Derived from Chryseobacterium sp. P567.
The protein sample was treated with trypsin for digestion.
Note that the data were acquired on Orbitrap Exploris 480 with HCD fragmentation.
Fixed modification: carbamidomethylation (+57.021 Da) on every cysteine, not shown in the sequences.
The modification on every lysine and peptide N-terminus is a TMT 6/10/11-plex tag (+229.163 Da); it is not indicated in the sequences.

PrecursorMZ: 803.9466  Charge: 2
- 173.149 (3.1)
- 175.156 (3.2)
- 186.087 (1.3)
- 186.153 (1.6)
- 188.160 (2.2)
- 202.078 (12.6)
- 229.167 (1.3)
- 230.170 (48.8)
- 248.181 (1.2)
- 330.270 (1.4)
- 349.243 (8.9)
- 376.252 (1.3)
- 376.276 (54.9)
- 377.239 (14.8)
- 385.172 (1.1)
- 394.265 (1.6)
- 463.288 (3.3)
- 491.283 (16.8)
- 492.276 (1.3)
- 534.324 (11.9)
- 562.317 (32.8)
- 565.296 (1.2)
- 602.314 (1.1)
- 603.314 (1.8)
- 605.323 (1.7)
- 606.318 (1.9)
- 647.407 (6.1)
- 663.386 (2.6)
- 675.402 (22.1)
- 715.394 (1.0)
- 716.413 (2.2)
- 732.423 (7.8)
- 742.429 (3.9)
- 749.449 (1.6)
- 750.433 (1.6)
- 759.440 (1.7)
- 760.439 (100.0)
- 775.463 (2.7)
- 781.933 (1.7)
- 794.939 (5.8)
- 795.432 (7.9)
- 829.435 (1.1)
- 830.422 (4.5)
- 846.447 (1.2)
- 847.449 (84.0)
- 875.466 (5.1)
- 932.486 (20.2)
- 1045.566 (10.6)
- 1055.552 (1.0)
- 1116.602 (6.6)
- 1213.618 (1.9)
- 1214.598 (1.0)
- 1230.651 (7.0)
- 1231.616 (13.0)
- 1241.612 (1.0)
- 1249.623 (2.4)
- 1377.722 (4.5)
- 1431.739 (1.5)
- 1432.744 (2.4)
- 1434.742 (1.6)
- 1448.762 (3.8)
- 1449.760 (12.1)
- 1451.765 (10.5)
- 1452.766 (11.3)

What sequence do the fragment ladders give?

Precursor (2+) at m/z 803.9466: neutral mass 1605.879 Da.

y series read C-terminus first; origin at water plus a proton (19.018):
y1 376.276: +357.258 = K(+229.16)
y ion 663.386: +287.110 = possibly T + W
y ion 760.439: +97.053 = P
y ion 875.466: +115.027 = D
y ion 932.486: +57.020 = G
y ion 1230.651: +298.165 = a gap (residues unknown)
Delta (MH+ - last y): 376.23 = F with the terminal +229.16

b ions read from the N-terminal end; the starting point is a proton (1.007):
b1 377.239: +376.232 = F with the terminal +229.16
b2 491.283: +114.044 = N
b3 562.317: +71.034 = A
b4 675.402: +113.085 = L/I
b5 732.423: +57.021 = G
b6 847.449: +115.026 = D
b ion 1231.616: +384.167 = a gap (residues unknown)
Between the last b ion and the whole peptide (MH+ - H2O): 357.26 = K(+229.16)

These singly charged ions give only part of the sequence: FNALGDP[287.110]K. Read L as L or I.

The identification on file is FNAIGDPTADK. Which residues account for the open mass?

287.110: TAD, 287.112 by calculation
Total: 1605.877 Da calculated, 1605.879 Da from the precursor.

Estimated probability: 99%
Annotation: 376.276 is y1 +K | 663.386 is y4 +TAD | 760.439 is y5 +P | 875.466 is y6 +D | 932.486 is y7 +G | 1230.651 is y10 +NAI | 377.239 is b1 +F | 491.283 is b2 +N | 562.317 is b3 +A | 675.402 is b4 +I | 732.423 is b5 +G | 847.449 is b6 +D | 1231.616 is b10 | 742.429 is y5-H2O | 715.394 is b5-NH3 | 829.435 is b6-H2O | 830.422 is b6-NH3 | 1214.598 is b10-NH3 | 349.243 is a1 | 463.288 is a2 | 534.324 is a3 | 647.407 is a4 | 794.939 is prec-H2O²⁺ | 795.432 is prec-NH3²⁺ | 186.087 is int(NA) | 385.172 is int(DPTA) | 230.170 is whole tag